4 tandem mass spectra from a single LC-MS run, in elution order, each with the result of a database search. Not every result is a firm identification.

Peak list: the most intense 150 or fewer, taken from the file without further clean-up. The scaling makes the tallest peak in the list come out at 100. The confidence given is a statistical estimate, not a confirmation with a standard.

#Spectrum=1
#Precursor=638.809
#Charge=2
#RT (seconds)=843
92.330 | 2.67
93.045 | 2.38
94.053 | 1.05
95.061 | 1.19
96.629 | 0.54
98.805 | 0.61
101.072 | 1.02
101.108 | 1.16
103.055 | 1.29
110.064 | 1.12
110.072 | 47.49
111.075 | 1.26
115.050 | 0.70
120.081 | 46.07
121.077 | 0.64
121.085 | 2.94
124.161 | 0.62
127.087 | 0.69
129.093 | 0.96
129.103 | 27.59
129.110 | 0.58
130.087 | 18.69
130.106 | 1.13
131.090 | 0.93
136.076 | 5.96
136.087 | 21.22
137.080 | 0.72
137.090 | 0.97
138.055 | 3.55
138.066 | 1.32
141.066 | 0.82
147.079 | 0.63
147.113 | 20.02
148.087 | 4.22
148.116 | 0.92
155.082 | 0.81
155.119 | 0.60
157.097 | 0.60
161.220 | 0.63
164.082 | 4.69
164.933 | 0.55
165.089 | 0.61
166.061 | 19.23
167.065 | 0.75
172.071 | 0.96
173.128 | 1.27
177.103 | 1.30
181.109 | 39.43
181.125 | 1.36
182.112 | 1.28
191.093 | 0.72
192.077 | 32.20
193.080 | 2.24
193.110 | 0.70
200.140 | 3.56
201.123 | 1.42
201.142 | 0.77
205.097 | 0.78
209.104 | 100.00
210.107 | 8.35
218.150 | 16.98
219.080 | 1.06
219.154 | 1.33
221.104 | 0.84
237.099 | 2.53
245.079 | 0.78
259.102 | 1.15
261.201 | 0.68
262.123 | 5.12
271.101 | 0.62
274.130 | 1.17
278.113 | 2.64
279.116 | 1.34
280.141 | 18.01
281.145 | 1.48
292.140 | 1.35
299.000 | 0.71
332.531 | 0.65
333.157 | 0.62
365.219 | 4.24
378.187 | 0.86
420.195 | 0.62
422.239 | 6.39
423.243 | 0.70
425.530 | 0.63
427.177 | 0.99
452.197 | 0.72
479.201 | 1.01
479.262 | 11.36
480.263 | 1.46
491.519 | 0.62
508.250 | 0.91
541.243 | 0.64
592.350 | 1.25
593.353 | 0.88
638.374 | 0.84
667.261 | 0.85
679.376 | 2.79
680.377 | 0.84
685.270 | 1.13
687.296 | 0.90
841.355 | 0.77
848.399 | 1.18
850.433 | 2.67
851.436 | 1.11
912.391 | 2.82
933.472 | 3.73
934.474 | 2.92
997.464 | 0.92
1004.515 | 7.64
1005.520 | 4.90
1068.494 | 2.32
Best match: AHAM(+15.99)GNSLGGFAK
Estimated probability: 99%
Fragment assignments: 209.104 -> b2, 110.072 -> imm. H, 120.081 -> imm. F, 181.109 -> a2, 129.103 -> y1-18, 147.113 -> y1, 130.087 -> y1-17, 280.141 -> b3, 218.150 -> y2, 479.262 -> y5, 210.107 -> b2 isotope, 1004.515 -> y11-64, 422.239 -> y4, 1005.520 -> y11-64 isotope, 365.219 -> y3, 200.140 -> y2-18, 121.085 -> imm. F isotope, 912.391 -> b10, 679.376 -> y7, 850.433 -> y9, 281.145 -> b3 isotope, 480.263 -> y5 isotope, 201.123 -> y2-17, 219.154 -> y2 isotope, 177.103 -> internal-GF-28, 182.112 -> a2 isotope, 111.075 -> imm. H isotope, 592.350 -> y6, 848.399 -> b10-64, 101.108 -> imm. K, 259.102 -> internal-GNS, 685.270 -> b7, 130.106 -> y1-18 isotope, 851.436 -> y9 isotope, 219.080 -> internal-AM(+15.99), 427.177 -> b4, 172.071 -> internal-GN, 131.090 -> y1-17 isotope, 148.116 -> y1 isotope, 997.464 -> y10, 593.353 -> y6 isotope, 667.261 -> b7-18, 680.377 -> y7 isotope, 205.097 -> internal-GF, 201.142 -> y2-18 isotope, 191.093 -> b2-18, 423.243 -> y4 isotope, 115.050 -> internal-GG, 333.157 -> internal-GGFA

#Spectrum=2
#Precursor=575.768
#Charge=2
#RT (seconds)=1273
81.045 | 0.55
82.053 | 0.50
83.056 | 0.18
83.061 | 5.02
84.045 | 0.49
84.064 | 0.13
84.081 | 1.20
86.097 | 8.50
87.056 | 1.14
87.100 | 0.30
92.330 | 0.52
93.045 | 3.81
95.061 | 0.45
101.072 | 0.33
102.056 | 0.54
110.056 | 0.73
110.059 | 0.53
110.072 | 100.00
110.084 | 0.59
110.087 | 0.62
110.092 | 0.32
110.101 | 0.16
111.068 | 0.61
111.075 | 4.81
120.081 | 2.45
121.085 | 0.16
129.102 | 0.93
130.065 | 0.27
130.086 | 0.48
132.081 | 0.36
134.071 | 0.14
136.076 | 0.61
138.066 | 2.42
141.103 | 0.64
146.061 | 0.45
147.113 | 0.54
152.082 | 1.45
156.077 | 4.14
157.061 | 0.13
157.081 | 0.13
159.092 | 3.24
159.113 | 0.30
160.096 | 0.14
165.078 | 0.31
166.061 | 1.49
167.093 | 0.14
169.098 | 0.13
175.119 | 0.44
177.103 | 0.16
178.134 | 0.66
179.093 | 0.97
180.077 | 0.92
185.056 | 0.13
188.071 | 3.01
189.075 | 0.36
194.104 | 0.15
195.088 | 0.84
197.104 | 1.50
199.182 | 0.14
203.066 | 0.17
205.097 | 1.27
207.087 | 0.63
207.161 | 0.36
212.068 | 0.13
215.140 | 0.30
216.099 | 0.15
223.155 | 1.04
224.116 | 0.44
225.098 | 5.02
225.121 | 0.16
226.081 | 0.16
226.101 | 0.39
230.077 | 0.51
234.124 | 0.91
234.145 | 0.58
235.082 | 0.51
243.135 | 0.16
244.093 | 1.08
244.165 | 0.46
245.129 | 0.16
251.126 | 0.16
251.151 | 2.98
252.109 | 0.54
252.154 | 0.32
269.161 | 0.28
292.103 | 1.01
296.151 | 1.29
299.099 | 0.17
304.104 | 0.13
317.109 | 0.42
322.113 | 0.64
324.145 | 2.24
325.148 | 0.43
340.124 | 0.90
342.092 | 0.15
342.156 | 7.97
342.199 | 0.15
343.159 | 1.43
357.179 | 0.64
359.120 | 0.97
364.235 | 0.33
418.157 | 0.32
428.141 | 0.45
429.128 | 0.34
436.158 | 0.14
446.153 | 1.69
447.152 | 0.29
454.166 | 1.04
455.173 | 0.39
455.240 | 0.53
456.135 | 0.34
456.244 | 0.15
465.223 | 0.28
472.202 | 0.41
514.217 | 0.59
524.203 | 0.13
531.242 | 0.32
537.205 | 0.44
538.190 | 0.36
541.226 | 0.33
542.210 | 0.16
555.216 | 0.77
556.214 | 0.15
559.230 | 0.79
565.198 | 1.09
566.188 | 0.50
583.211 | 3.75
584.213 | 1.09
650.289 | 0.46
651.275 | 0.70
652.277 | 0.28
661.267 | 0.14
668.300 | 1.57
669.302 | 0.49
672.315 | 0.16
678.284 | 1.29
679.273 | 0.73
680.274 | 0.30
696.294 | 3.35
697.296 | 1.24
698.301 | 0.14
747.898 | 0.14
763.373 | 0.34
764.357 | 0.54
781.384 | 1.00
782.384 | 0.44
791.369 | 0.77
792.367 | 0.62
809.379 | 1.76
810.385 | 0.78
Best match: HSDNELLHW
Estimated probability: 99%
Fragment assignments: 110.072 -> imm. H, 86.097 -> imm. L/I, 342.156 -> y2, 225.098 -> b2, 583.211 -> b5, 696.294 -> b6, 159.092 -> imm. W, 251.151 -> internal-LH, 324.145 -> y2-18, 809.379 -> b7, 446.153 -> internal-SDNE, 668.300 -> a6, 197.104 -> a2, 343.159 -> y2 isotope, 678.284 -> b6-18, 205.097 -> y1, 697.296 -> b6 isotope, 87.056 -> imm. N, 584.213 -> b5 isotope, 565.198 -> b5-18, 244.093 -> internal-NE, 223.155 -> internal-LH-28, 454.166 -> b4, 781.384 -> a7, 359.120 -> internal-DNE, 340.124 -> b3, 810.385 -> b7 isotope, 791.369 -> b7-18, 555.216 -> a5, 679.273 -> b6-17, 322.113 -> b3-18, 357.179 -> internal-NEL, 207.087 -> b2-18, 792.367 -> b7-18 isotope, 102.056 -> imm. E, 455.240 -> y3, 230.077 -> internal-DN, 566.188 -> b5-17, 669.302 -> a6 isotope, 84.045 -> imm. E-18, 782.384 -> a7 isotope, 325.148 -> y2-18 isotope, 317.109 -> internal-SDN, 472.202 -> internal-DNEL, 226.101 -> b2 isotope, 455.173 -> b4 isotope, 364.235 -> internal-LLH, 252.154 -> internal-LH isotope, 215.140 -> internal-EL-28, 87.100 -> imm. L/I isotope, 680.274 -> b6-17 isotope, 447.152 -> internal-SDNE isotope, 203.066 -> internal-SD, 299.099 -> internal-SDN-18, 226.081 -> internal-NE-18, 243.135 -> internal-EL, 456.244 -> y3 isotope, 216.099 -> internal-NE-28, 698.301 -> b6 2nd isotope, 160.096 -> imm. W isotope, 436.158 -> b4-18, 185.056 -> internal-SD-18

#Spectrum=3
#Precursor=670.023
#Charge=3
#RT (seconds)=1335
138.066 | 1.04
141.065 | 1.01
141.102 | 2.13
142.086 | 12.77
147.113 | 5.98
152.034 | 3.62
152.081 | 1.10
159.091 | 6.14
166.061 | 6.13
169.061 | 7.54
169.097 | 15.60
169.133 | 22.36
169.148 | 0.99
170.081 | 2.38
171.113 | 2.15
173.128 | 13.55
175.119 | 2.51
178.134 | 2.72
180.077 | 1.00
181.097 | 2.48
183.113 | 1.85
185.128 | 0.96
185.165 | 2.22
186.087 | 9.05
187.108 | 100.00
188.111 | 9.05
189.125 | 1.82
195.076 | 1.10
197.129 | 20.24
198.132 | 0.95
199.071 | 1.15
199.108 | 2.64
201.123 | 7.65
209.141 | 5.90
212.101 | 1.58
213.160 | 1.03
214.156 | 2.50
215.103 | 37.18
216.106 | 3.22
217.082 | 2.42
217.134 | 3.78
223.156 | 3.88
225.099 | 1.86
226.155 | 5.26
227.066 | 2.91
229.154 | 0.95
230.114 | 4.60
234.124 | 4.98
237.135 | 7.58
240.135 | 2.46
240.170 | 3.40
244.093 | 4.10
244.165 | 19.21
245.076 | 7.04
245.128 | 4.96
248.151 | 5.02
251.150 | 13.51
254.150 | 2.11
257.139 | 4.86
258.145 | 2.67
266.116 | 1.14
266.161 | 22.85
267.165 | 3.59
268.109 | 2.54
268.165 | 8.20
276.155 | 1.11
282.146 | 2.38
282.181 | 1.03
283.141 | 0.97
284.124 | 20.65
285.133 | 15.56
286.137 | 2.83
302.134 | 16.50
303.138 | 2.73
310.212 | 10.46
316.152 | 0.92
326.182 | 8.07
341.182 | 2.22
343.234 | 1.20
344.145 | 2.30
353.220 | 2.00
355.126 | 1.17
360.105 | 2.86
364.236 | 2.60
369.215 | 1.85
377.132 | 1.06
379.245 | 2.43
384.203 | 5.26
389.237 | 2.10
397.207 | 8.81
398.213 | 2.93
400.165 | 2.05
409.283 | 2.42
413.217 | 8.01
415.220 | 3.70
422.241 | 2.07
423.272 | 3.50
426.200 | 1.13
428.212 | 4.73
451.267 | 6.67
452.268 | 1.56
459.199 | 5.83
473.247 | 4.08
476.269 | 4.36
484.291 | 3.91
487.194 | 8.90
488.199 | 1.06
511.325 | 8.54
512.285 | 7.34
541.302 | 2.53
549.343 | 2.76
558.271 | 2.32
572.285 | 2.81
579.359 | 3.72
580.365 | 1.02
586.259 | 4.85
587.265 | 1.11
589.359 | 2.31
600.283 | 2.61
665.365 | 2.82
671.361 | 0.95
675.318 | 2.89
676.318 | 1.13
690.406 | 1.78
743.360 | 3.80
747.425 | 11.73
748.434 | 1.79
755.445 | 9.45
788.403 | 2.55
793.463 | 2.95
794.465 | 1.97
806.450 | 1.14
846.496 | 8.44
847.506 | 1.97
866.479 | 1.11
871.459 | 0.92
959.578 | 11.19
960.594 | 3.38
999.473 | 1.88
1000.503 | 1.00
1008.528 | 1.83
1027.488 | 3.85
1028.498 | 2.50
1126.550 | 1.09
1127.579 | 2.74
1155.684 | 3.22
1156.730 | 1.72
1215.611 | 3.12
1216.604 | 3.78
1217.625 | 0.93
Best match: DVSLLHKPTTQISDFHVA
Estimated probability: 99%
Fragment assignments: 187.108 -> a2, 215.103 -> b2, 284.124 -> b3-18, 302.134 -> b3, 188.111 -> a2 isotope, 487.194 -> internal-SDFH, 397.207 -> b4-18, 326.182 -> y3, 451.267 -> internal-SLLH, 384.203 -> internal-FHV, 428.212 -> internal-PTTQ, 473.247 -> y4, 1216.604 -> y11 isotope, 415.220 -> b4, 216.106 -> b2 isotope, 1215.611 -> y11, 793.463 -> b7, 398.213 -> b4-18 isotope, 675.318 -> y6, 665.365 -> b6, 303.138 -> b3 isotope, 364.236 -> internal-LLH, 788.403 -> y7, 541.302 -> internal-PTTQI, 379.245 -> internal-LHK, 171.113 -> y2-18, 400.165 -> internal-DFH, 794.465 -> b7 isotope, 999.473 -> y9-18, 189.125 -> y2, 452.268 -> internal-SLLH isotope, 676.318 -> y6 isotope, 488.199 -> internal-SDFH isotope, 316.152 -> internal-ISD

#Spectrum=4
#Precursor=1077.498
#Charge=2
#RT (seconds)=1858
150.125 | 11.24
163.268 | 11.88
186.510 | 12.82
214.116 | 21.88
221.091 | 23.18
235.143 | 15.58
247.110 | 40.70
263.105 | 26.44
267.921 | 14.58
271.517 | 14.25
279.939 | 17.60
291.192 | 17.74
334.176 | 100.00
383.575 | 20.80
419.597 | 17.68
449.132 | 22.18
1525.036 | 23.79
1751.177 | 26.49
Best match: YGLYVVDEANIETHGM(+15.99)VPM
Estimated probability: 55%
Fragment assignments: 334.176 -> b3, 247.110 -> y2, 221.091 -> b2

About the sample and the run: The digesting enzyme was trypsin. Note that fragmentation was by HCD.